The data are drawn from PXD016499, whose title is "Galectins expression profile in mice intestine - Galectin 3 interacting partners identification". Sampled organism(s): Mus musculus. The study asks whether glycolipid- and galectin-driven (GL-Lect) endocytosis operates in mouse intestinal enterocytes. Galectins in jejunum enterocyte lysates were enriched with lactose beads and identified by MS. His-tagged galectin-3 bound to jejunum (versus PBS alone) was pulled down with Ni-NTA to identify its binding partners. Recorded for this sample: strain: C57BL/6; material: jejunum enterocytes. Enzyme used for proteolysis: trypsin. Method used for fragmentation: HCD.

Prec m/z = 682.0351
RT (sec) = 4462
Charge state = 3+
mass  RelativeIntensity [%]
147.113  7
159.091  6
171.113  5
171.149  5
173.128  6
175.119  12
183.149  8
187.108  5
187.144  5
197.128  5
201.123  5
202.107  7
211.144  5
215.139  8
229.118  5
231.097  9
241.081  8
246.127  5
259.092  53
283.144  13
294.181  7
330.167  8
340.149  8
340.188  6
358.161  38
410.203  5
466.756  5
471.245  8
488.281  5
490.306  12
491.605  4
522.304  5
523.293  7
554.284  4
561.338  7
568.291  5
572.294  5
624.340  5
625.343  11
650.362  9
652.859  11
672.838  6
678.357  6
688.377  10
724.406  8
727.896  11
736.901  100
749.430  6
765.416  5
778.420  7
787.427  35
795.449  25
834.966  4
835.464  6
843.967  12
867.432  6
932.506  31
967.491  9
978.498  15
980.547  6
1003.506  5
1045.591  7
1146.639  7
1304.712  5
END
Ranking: {"(+42.01)-TDVLTPAGTTIHGLHALER": "more likely than not"}
Identified fragments: internal GL (171.113), y1 (175.119), internal LT-CO (187.144), internal LT-H2O (197.128), internal LT (215.139), a2 (231.097), b2-H2O (241.081), b2 (259.092), a3 (330.167), b3-H2O (340.149), b3 (358.161), y8 2+ (466.756), b4 (471.245), y4 (488.281), y9 2+ (523.293), b5-H2O (554.284), b5 (572.294), y11 2+ (624.340), y5 (625.343), y12 2+ (652.859), y13 2+ (688.377), y14-H2O 2+ (727.896), y14 2+ (736.901), y7-NH3 (778.420), y15 2+ (787.427), y7 (795.449), y16-H2O 2+ (834.966), y16-H2O 2+ iso1 (835.464), y16 2+ (843.967), y8 (932.506), y9 (1045.591), y10 (1146.639), y12 (1304.712)